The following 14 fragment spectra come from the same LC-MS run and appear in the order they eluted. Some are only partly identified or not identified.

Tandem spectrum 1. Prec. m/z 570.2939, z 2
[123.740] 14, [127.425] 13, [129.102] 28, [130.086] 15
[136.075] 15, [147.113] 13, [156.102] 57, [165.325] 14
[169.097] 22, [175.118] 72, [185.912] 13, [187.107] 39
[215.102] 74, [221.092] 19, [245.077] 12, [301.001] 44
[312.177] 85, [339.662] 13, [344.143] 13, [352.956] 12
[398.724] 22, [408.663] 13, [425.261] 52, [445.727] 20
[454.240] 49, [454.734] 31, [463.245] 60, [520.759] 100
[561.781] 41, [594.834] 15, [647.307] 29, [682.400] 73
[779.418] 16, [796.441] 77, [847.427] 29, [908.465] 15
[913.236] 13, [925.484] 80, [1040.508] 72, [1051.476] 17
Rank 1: VDENGK[Lactyl]IHR - 90%
Calculated monoisotopic mass: 1138.5731 Da | Share of listed intensity explained: 70%
Ions assigned: 175.118 is y1 | 312.177 is y2 | 425.261 is y3 | 682.400 is y5 | 796.441 is y6 | 398.724 is y6 2+ | 925.484 is y7 | 463.245 is y7 2+ | 1040.508 is y8 | 520.759 is y8 2+ | 215.102 is b2 | 344.143 is b3 | 779.418 is y6-NH3 | 908.465 is y7-NH3 | 454.240 is y7-H2O 2+ | 454.734 is y7-NH3 2+ | 187.107 is a2 | 561.781 is precursor-NH3 2+ | 245.077 is int DE

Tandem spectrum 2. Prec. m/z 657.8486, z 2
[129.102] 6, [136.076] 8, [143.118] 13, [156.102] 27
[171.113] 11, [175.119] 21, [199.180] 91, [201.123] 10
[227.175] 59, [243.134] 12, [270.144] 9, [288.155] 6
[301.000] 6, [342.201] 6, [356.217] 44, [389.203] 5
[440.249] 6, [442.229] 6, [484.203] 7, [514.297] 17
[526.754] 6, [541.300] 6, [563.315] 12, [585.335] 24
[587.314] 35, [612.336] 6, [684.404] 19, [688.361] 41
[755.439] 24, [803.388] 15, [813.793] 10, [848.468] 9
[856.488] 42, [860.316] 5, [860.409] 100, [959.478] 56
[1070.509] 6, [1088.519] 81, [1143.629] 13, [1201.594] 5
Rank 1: IIEVGDTPK[Lactyl]DR - 90%
Calculated monoisotopic mass: 1313.6827 Da | Share of listed intensity explained: 65%
Ions assigned: 175.119 is y1 | 587.314 is y4 | 688.361 is y5 | 803.388 is y6 | 860.409 is y7 | 959.478 is y8 | 1088.519 is y9 | 1201.594 is y10 | 227.175 is b2 | 356.217 is b3 | 1070.509 is y9-H2O | 199.180 is a2 | 243.134 is int IE | 342.201 is int IEV

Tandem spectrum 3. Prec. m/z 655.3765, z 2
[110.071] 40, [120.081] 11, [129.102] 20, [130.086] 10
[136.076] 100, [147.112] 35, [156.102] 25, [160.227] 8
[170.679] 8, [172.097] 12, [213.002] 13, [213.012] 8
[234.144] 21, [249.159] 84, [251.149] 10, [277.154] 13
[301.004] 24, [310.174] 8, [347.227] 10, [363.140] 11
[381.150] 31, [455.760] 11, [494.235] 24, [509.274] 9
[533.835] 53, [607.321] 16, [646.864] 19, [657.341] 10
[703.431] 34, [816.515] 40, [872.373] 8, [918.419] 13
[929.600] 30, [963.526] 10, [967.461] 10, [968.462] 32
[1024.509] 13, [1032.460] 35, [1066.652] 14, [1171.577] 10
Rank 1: NEHLIGK[Lactyl]VLSK - 85%
Calculated monoisotopic mass: 1308.7402 Da | Share of listed intensity explained: 48%
Ions assigned: 147.112 is y1 | 234.144 is y2 | 347.227 is y3 | 703.431 is y6 | 816.515 is y7 | 929.600 is y8 | 1066.652 is y9 | 533.835 is y9 2+ | 381.150 is b3 | 494.235 is b4 | 607.321 is b5 | 963.526 is b8 | 129.102 is y1-H2O | 130.086 is y1-NH3 | 363.140 is b3-H2O | 646.864 is precursor-NH3 2+ | 251.149 is int HL | 110.071 is imm(H)

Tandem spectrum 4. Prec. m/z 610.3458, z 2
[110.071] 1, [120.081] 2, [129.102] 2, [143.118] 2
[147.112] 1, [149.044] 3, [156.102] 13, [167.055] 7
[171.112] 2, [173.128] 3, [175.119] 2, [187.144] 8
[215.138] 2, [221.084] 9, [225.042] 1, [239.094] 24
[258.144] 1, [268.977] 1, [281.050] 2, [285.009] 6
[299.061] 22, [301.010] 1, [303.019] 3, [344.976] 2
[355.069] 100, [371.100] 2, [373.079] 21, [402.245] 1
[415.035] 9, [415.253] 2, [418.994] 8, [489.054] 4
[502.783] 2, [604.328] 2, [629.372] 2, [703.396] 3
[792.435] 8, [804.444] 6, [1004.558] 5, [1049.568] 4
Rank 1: VAGK[Lactyl]YNLQVR - 40%
Ions assigned: 175.119 is y1 | 402.245 is y3 | 629.372 is y5 | 792.435 is y6 | 1049.568 is y8 | 171.112 is b2 | 143.118 is a2

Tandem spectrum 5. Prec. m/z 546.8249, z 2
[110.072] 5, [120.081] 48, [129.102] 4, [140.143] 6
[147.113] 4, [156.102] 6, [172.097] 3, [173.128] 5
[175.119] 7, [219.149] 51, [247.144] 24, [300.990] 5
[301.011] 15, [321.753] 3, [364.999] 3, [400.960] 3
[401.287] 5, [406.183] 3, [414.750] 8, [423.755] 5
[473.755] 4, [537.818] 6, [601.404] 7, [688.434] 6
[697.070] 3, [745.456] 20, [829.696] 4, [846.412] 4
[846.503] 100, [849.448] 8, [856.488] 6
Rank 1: FVTGSK[Lactyl]ILR - 90%
Calculated monoisotopic mass: 1091.6339 Da | Share of listed intensity explained: 75%
Ions assigned: 175.119 is y1 | 401.287 is y3 | 601.404 is y4 | 688.434 is y5 | 745.456 is y6 | 846.503 is y7 | 423.755 is y7 2+ | 247.144 is b2 | 414.750 is y7-H2O 2+ | 219.149 is a2 | 537.818 is precursor-H2O 2+ | 120.081 is imm(F)

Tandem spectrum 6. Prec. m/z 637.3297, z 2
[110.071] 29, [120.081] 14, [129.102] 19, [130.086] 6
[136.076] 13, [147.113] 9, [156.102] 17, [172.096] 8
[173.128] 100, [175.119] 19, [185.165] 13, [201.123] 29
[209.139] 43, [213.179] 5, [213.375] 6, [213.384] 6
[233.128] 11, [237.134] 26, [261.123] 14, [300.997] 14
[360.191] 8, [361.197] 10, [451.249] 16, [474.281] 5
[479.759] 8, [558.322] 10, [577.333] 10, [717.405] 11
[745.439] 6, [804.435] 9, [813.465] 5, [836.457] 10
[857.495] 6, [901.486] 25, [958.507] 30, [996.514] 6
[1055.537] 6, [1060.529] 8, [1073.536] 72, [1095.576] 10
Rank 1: TVDGPSGK[Carboxymethyl]LWR - 75%
Ions assigned: 175.119 is y1 | 361.197 is y2 | 474.281 is y3 | 717.405 is y5 | 804.435 is y6 | 901.486 is y7 | 451.249 is y7 2+ | 958.507 is y8 | 479.759 is y8 2+ | 1073.536 is y9 | 201.123 is b2 | 1055.537 is y9-H2O | 173.128 is a2

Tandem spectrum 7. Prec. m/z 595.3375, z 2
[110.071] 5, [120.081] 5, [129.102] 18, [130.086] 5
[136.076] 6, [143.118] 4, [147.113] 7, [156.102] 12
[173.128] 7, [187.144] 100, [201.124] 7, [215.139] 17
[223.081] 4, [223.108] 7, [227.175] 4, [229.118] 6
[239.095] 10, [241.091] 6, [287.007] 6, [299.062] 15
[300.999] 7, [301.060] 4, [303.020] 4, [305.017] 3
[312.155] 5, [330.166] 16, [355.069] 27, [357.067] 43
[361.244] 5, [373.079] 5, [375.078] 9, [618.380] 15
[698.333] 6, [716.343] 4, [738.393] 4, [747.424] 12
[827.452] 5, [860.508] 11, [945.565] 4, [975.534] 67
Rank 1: TIDLEGK[Lactyl]TIK - 90%
Calculated monoisotopic mass: 1188.6602 Da | Share of listed intensity explained: 57%
Ions assigned: 147.113 is y1 | 361.244 is y3 | 618.380 is y5 | 747.424 is y6 | 860.508 is y7 | 975.534 is y8 | 215.139 is b2 | 330.166 is b3 | 129.102 is y1-H2O | 130.086 is y1-NH3 | 312.155 is b3-H2O | 187.144 is a2 | 201.124 is int ID-CO | 229.118 is int ID

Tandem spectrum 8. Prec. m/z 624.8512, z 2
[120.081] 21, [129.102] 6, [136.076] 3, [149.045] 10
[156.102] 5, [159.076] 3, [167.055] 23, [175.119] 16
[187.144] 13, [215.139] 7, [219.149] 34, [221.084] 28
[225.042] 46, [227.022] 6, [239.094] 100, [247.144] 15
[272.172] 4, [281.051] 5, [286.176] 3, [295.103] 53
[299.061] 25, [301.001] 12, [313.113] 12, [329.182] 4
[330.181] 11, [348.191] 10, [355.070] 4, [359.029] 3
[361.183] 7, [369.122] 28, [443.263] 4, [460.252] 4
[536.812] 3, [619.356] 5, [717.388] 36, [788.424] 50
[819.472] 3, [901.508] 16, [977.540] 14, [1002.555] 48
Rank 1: FVTLAGK[Lactyl]VADR - 75%
Ions assigned: 175.119 is y1 | 361.183 is y3 | 460.252 is y4 | 717.388 is y6 | 788.424 is y7 | 901.508 is y8 | 1002.555 is y9 | 247.144 is b2 | 348.191 is b3 | 330.181 is b3-H2O | 443.263 is b4-H2O | 219.149 is a2 | 286.176 is int TLA | 329.182 is int AGK[Lactyl] | 120.081 is imm(F)

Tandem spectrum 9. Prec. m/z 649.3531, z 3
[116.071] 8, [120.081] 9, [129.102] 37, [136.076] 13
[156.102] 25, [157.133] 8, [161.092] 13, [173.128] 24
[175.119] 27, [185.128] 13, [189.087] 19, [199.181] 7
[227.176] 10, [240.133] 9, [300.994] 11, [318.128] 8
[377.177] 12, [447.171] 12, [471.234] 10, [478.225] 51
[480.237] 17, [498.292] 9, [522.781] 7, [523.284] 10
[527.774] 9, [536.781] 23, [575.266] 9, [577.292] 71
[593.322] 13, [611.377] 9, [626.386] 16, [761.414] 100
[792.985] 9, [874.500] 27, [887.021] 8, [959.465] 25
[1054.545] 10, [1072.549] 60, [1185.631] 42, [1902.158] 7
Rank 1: STEEKPSK[Lactyl]LLIAVTSDR - 90%
Calculated monoisotopic mass: 1945.0368 Da | Share of listed intensity explained: 76%
Ions assigned: 175.119 is y1 | 377.177 is y3 | 478.225 is y4 | 577.292 is y5 | 761.414 is y7 | 874.500 is y8 | 189.087 is b2 | 318.128 is b3 | 447.171 is b4 | 575.266 is b5 | 959.465 is b8 | 480.237 is b8 2+ | 1072.549 is b9 | 536.781 is b9 2+ | 1185.631 is b10 | 593.322 is b10 2+ | 471.234 is b8-H2O 2+ | 1054.545 is b9-H2O | 527.774 is b9-H2O 2+ | 161.092 is a2 | 157.133 is int IA-CO | 185.128 is int IA | 199.181 is int LL-CO | 227.176 is int LL | 498.292 is int PSK[Lactyl]L | 611.377 is int PSK[Lactyl]LL

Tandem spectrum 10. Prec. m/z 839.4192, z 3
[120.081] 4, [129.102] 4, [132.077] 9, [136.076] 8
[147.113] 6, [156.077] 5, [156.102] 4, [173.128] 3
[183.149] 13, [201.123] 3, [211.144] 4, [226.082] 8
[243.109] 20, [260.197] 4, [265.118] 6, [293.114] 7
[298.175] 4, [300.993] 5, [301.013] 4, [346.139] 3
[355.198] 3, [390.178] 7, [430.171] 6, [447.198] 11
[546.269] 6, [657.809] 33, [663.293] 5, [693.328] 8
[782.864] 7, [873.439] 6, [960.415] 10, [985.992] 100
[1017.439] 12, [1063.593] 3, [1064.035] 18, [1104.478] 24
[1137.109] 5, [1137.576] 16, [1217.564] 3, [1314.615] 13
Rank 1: NQFGVPGAPGRPEAVDSDK[Lactyl]DFIK - 30%
Ions assigned: 147.113 is y1 | 260.197 is y2 | 873.439 is y15 2+ | 985.992 is y18 2+ | 1064.035 is y20 2+ | 1137.576 is y21 2+ | 243.109 is b2 | 390.178 is b3 | 447.198 is b4 | 546.269 is b5 | 129.102 is y1-H2O | 226.082 is b2-NH3 | 430.171 is b4-NH3 | 120.081 is imm(F)

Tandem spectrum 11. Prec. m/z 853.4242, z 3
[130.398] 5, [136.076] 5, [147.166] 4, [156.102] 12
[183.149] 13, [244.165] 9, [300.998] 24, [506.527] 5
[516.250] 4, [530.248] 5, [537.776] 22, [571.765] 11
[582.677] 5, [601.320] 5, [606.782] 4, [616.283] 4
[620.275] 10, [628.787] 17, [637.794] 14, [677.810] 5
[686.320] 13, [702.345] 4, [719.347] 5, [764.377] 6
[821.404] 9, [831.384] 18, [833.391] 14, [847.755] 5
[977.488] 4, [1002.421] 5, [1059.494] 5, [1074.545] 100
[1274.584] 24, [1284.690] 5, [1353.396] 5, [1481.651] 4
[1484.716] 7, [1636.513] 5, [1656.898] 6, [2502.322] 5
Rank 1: K[Lactyl]SFFHNPETNPLPGVGYEVEPK - 85%
Calculated monoisotopic mass: 2557.2489 Da | Share of listed intensity explained: 67%
Ions assigned: 244.165 is y2 | 601.320 is y5 | 764.377 is y6 | 821.404 is y7 | 977.488 is y9 | 1074.545 is y10 | 537.776 is y10 2+ | 1284.690 is y12 | 719.347 is b5 | 833.391 is b6 | 1059.494 is b8 | 530.248 is b8 2+ | 1274.584 is b10 | 637.794 is b10 2+ | 686.320 is b11 2+ | 1484.716 is b12 | 571.765 is b9-H2O 2+ | 628.787 is b10-H2O 2+ | 677.810 is b11-NH3 2+ | 847.755 is precursor-NH3 3+ | 136.076 is imm(Y)

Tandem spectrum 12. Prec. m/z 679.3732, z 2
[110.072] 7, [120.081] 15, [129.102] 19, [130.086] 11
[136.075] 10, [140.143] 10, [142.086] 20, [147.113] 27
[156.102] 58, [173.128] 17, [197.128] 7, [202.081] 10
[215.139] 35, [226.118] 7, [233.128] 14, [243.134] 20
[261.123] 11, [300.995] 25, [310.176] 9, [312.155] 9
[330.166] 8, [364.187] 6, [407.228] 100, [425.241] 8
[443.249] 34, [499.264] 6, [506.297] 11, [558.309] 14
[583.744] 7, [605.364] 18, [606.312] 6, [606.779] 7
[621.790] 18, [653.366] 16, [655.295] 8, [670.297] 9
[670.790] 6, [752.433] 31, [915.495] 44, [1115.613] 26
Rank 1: LEK[Lactyl]YVFVPYK - 90%
Calculated monoisotopic mass: 1356.7329 Da | Share of listed intensity explained: 68%
Ions assigned: 147.113 is y1 | 310.176 is y2 | 407.228 is y3 | 506.297 is y4 | 653.366 is y5 | 752.433 is y6 | 915.495 is y7 | 1115.613 is y8 | 558.309 is y8 2+ | 243.134 is b2 | 443.249 is b3 | 606.312 is b4 | 129.102 is y1-H2O | 130.086 is y1-NH3 | 425.241 is b3-H2O | 215.139 is a2 | 197.128 is int VP | 233.128 is int PY-CO | 261.123 is int PY | 312.155 is int EK[Lactyl]-H2O | 330.166 is int EK[Lactyl] | 364.187 is int K[Lactyl]Y | 120.081 is imm(F) | 136.075 is imm(Y)

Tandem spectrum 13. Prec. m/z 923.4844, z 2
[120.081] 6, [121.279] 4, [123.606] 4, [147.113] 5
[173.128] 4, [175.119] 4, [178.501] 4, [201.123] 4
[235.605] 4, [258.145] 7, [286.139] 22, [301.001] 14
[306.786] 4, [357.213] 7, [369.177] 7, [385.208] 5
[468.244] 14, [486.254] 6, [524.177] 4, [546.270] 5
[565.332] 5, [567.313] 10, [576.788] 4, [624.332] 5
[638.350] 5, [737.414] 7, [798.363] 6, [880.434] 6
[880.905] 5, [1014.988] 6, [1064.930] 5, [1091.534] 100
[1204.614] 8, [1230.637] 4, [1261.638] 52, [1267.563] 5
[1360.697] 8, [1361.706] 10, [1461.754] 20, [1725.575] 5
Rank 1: GDLVTVGLPNGEEK[Lactyl]AFK - 85%
Calculated monoisotopic mass: 1844.9520 Da | Share of listed intensity explained: 77%
Ions assigned: 147.113 is y1 | 565.332 is y4 | 880.434 is y7 | 1091.534 is y9 | 546.270 is y9 2+ | 1204.614 is y10 | 1261.638 is y11 | 1360.697 is y12 | 1461.754 is y13 | 286.139 is b3 | 385.208 is b4 | 486.254 is b5 | 468.244 is b5-H2O | 567.313 is b6-H2O | 624.332 is b7-H2O | 737.414 is b8-H2O | 258.145 is a3 | 357.213 is a4 | 173.128 is int VT-CO | 201.123 is int VT | 120.081 is imm(F) | 1361.706 is y12 isotope

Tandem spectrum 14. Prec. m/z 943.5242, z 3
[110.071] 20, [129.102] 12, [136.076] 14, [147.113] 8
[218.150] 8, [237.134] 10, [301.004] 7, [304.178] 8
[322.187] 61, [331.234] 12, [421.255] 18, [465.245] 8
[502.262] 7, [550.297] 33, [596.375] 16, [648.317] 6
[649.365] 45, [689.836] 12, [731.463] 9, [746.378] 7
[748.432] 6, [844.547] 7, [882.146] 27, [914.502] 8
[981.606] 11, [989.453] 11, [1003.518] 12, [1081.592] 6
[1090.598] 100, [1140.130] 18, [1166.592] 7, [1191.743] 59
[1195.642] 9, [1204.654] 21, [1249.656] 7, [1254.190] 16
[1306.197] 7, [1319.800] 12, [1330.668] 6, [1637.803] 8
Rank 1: AIHVEVPAGEYETLQPIHISK[Lactyl]ILAK - 85%
Calculated monoisotopic mass: 2827.5484 Da | Share of listed intensity explained: 94%
Ions assigned: 147.113 is y1 | 218.150 is y2 | 331.234 is y3 | 731.463 is y6 | 844.547 is y7 | 981.606 is y8 | 1191.743 is y10 | 596.375 is y10 2+ | 1319.800 is y11 | 1090.598 is y19 2+ | 1140.130 is y20 2+ | 1204.654 is y21 2+ | 1254.190 is y22 2+ | 882.146 is y23 3+ | 322.187 is b3 | 421.255 is b4 | 550.297 is b5 | 649.365 is b6 | 1003.518 is b10 | 502.262 is b10 2+ | 648.317 is b12 2+ | 1637.803 is b15 | 1249.656 is b22 2+ | 1306.197 is b23 2+ | 129.102 is y1-H2O | 1081.592 is y19-H2O 2+ | 1195.642 is y21-H2O 2+ | 304.178 is b3-H2O | 689.836 is b13-H2O 2+ | 746.378 is b14-H2O 2+ | 237.134 is int HV | 465.245 is int HVEV | 748.432 is int PIHISK[Lactyl] | 110.071 is imm(H) | 136.076 is imm(Y)

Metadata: The sample analysed here came from Frankliniella sp. BIOUG14947-G11. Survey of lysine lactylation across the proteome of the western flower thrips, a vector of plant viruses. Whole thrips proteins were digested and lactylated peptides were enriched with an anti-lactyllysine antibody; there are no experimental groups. Sample conditions: material: whole insect; extract: anti-lactyllysine immunoaffinity enrichment. Proteins were subjected to digestion with trypsin. MS instrument: Q Exactive HF | fragmentation: HCD.